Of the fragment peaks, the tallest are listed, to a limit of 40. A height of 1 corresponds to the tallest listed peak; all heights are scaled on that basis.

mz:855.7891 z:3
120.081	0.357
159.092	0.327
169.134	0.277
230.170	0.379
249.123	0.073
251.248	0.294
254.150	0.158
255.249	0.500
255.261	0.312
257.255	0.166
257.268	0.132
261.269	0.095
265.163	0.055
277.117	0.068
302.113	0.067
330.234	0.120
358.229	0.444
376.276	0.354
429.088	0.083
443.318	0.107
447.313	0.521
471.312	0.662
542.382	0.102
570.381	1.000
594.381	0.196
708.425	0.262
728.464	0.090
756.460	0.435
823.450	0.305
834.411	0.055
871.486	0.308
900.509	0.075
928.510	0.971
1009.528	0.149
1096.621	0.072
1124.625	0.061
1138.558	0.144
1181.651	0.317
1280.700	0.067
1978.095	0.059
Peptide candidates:
- [+229.1629]-QIVWN[+0.9840]GPVGVFEWDNFAK[+229.1629] (prob. 99%)
Mods: a TMT 6/10/11-plex tag on the N-terminus, deamidation on N5 and a TMT 6/10/11-plex tag on K18; Formula: C117[13C]8H179N25[15N]2O31; Precursor error: -0.6 ppm; Share of listed intensity explained: 77%; Bond coverage: 14 of 17; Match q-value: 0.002; Order not fixed by the main ion series: P7-V8, V10-E12
Annotation:
120.081	0.357 = imm. F
159.092	0.327 = imm. W
169.134	0.277 = unassigned
230.170	0.379 = whole tag
249.123	0.073 = int(FE-CO)
251.248	0.294 = unassigned
254.150	0.158 = int(GPV)
255.249	0.500 = unassigned
255.261	0.312 = unassigned
257.255	0.166 = unassigned
257.268	0.132 = unassigned
261.269	0.095 = unassigned
265.163	0.055 = unassigned
277.117	0.068 = int(FE)
302.113	0.067 = int(WN[+0.9840])
330.234	0.120 = a1
358.229	0.444 = b1
376.276	0.354 = y1
429.088	0.083 = unassigned
443.318	0.107 = a2
447.313	0.521 = y2
471.312	0.662 = b2
542.382	0.102 = a3
570.381	1.000 = b3
594.381	0.196 = y3
708.425	0.262 = y4
728.464	0.090 = a4
756.460	0.435 = b4
823.450	0.305 = y5
834.411	0.055 = unassigned
871.486	0.308 = b5
900.509	0.075 = a6
928.510	0.971 = b6
1009.528	0.149 = y6
1096.621	0.072 = unassigned
1124.625	0.061 = b8
1138.558	0.144 = unassigned
1181.651	0.317 = b9
1280.700	0.067 = unassigned
1978.095	0.059 = unassigned

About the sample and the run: Sample source (organism): Cyprinodon variegatus. Conditions of this sample: run type: fraction series; material: liver; sex: male; TMT mix: 5 ethinyl estradiol 100 ng/L pools and 5 solvent control (DMSO) pools; time: 7 days exposure. Protease used: trypsin. The data come from LTQ Orbitrap Elite.